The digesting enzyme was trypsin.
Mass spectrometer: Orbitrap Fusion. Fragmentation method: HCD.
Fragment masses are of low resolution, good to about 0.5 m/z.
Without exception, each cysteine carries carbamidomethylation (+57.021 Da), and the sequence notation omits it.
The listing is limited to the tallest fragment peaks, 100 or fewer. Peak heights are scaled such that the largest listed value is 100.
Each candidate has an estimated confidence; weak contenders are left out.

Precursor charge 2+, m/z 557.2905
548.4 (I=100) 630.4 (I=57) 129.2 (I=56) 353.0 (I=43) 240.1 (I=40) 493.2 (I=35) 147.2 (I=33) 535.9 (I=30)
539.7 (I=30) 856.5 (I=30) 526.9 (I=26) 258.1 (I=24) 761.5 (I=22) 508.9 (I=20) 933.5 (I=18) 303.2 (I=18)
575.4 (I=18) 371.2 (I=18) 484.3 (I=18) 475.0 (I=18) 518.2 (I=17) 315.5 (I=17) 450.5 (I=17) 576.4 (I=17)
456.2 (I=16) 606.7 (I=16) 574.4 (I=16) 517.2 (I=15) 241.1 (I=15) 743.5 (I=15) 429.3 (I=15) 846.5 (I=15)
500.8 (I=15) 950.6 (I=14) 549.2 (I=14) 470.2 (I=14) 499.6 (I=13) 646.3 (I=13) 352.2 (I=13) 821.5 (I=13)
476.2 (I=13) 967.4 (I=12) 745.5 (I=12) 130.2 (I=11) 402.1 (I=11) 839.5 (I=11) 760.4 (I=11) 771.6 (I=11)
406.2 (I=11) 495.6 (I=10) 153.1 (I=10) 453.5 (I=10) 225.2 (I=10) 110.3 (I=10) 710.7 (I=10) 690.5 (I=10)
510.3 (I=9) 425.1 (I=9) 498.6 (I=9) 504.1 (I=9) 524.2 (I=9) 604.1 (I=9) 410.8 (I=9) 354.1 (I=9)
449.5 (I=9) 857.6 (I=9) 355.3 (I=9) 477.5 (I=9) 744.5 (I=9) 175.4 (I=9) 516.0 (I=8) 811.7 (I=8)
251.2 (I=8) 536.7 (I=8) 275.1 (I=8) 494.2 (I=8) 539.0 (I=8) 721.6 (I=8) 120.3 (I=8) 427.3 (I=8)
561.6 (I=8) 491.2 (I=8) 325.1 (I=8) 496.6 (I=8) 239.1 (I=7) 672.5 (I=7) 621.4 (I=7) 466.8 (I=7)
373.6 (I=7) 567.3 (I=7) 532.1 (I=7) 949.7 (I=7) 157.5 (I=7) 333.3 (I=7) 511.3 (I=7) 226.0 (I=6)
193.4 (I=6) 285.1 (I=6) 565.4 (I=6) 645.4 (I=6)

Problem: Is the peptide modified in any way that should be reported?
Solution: Negative.

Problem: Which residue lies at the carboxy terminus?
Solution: K, lysine.

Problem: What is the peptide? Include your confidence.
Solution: EQLIHSMQK
Est. probability: 99%

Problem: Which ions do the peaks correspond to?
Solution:
mz,ion
147.2,y1 +K
275.1,y2 +Q
406.2,y3 +M
493.2,y4 +S
630.4,y5 +H
743.5,y6 +I
856.5,y7 +L
258.1,b2 +EQ
371.2,b3 +L
484.3,b4 +I
621.4,b5 +H
967.4,b8 +SMQ
129.2,y1-H2O
240.1,b2-H2O
548.4,prec-H2O 2+
494.2,y4 iso1
744.5,y6 iso1
857.6,y7 iso1

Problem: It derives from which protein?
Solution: DNA-directed RNA polymerase subunit omega (rpoZ, A9VYZ2), residues 65 to 73.

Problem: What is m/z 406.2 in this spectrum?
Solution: m/z 406.2 represents y3, namely the last 3 residues (MQK), charge 1+.

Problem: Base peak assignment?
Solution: m/z 548.4 is prec-H2O 2+: the whole peptide after loss of water.

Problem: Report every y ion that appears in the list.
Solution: y1, y2, y3, y4, y5, y6 and y7.